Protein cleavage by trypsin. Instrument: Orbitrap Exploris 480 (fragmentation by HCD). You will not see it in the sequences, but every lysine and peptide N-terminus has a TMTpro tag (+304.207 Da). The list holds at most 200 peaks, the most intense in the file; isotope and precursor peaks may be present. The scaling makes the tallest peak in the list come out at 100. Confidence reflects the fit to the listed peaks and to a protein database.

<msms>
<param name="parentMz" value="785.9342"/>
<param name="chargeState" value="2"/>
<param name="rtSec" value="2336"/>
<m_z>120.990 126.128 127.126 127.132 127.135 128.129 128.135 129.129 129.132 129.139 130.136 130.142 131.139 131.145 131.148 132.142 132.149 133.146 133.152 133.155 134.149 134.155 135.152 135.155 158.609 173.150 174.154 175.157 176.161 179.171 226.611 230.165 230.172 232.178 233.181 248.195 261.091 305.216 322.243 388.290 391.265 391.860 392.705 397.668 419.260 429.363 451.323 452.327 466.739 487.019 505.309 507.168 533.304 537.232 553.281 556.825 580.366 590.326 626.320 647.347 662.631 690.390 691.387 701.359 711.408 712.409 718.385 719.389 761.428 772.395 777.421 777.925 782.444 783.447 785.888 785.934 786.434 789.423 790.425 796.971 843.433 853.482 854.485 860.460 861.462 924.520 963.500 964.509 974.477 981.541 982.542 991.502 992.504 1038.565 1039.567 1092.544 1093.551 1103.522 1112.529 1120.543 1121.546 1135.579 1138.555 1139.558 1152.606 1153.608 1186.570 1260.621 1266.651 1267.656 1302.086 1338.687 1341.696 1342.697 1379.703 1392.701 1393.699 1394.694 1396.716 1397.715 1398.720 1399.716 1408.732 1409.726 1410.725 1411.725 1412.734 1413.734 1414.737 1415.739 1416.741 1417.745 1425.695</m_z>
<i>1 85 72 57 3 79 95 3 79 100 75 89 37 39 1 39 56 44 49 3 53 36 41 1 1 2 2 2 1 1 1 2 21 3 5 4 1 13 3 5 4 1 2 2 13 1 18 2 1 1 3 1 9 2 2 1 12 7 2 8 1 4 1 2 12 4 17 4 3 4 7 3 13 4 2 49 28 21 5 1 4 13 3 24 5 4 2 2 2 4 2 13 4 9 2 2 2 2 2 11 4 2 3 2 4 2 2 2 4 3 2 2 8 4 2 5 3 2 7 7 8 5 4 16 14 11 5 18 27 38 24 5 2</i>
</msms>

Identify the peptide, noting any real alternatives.
NNGGAAAMEK
Match probability: 0.99

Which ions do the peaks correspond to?
126.128 is reporter, 127.126 is reporter, 127.132 is reporter, 127.135 is reporter, 128.129 is reporter, 128.135 is reporter, 129.129 is reporter, 129.132 is reporter, 129.139 is reporter, 130.136 is reporter, 130.142 is reporter, 131.139 is reporter, 131.145 is reporter, 131.148 is reporter, 132.142 is reporter, 132.149 is reporter, 133.146 is reporter, 133.152 is reporter, 133.155 is reporter, 134.149 is reporter, 134.155 is reporter, 135.152 is reporter, 135.155 is reporter, 261.091 is int. ME, 305.216 is whole tag, 391.265 is a1, 419.260 is b1, 451.323 is y1, 452.327 is y1 13C, 505.309 is a2, 533.304 is b2, 580.366 is y2, 590.326 is b3, 647.347 is b4, 690.390 is a5, 691.387 is a5 13C, 701.359 is b5-NH3, 711.408 is y3, 712.409 is y3 13C, 718.385 is b5, 719.389 is b5 13C, 761.428 is a6, 772.395 is b6-NH3, 777.421 is prec-NH3^2+, 777.925 is prec-NH3^2+ 13C, 782.444 is y4, 783.447 is y4 13C, 785.934 is prec^2+, 786.434 is prec^2+ 13C, 789.423 is b6, 790.425 is b6 13C, 843.433 is b7-NH3, 853.482 is y5, 854.485 is y5 13C, 860.460 is b7, 861.462 is b7 13C, 924.520 is y6, 963.500 is a8, 964.509 is y7-NH3, 974.477 is b8-NH3, 981.541 is y7, 982.542 is y7 13C, 991.502 is b8, 992.504 is b8 13C, 1038.565 is y8, 1039.567 is y8 13C, 1092.544 is a9, 1093.551 is a9 13C, 1103.522 is b9-NH3, 1120.543 is b9, 1121.546 is b9 13C, 1135.579 is y9-NH3, 1152.606 is y9, 1153.608 is y9 13C

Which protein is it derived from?
Phosphoserine aminotransferase (Psat1, Q99K85), residues 260 to 269.